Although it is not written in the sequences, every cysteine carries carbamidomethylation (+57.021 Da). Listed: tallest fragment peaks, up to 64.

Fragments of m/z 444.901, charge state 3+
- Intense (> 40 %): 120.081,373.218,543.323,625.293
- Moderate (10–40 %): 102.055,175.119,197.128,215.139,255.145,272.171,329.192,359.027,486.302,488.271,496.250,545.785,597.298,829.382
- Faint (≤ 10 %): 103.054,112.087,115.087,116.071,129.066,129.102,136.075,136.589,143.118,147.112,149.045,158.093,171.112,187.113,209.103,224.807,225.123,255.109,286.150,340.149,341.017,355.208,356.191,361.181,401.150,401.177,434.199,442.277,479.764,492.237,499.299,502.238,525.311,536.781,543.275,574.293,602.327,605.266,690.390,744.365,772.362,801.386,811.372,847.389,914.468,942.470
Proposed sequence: EIDREFGITPR [99%]
Chemical formula: C58H93N17O19; Matched intensity: 73%; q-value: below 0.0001; Stretches of unproven order: R4-E5
Peaks accounted for: 102.06 a1, 112.09 imm(R-NH3), 120.08 imm(F), 136.59 y2^2+, 143.12 internal-GI-CO, 158.09 y1-NH3, 171.11 internal-GI, 175.12 y1, 187.11 y3^2+, 215.14 a2, 225.12 b2-H2O, 255.15 y2-NH3, 272.17 y2, 286.15 internal-RE, 340.15 b3-H2O, 355.21 y3-H2O, 356.19 y3-NH3, 373.22 y3, 401.18 internal-DRE, 486.30 y4, 488.27 y8^2+, 496.25 b4-H2O, 525.31 y5-H2O, 536.78 y9-H2O^2+, 543.32 y5, 545.79 y9^2+, 602.33 y10^2+, 625.29 b5-H2O, 690.39 y6, 772.36 b6-H2O, 829.38 b7-H2O, 847.39 b7, 942.47 b8-H2O

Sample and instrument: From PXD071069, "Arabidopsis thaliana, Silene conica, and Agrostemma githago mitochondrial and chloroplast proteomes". Sample details: organism: Arabidopsis thaliana; strain: Col-0; material: purified chloroplasts from rosette leaves; time: about 9 weeks after sowing; medium: potting mix, short day (10 h light); extract: PreOmics iST lysis, S-trap tryptic digest. The proteins were cleaved with trypsin. Instrument: Q Exactive HF; fragmentation: HCD.